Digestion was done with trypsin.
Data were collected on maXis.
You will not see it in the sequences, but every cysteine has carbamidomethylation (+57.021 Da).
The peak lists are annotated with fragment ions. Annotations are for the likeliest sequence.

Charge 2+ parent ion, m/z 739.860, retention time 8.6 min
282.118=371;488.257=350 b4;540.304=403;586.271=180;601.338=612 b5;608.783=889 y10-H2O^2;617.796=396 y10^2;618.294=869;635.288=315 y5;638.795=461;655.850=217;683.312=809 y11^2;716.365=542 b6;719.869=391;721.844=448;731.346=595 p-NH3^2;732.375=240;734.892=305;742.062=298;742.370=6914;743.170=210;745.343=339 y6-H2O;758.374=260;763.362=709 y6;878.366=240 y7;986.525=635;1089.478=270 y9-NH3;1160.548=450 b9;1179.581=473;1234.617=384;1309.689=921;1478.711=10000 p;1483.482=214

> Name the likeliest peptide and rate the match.
IMKDLDQCRDGK
Confidence in the match: 99%

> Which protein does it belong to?
Protein S100-A10 (S100A10, P60903), residues 55 to 66.

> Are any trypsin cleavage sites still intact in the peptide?
Total missed: 2 (after K3 and R9).

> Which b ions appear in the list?
b4, b5, b6 and b9.

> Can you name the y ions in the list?
y5, y6, y7, y10 and y11.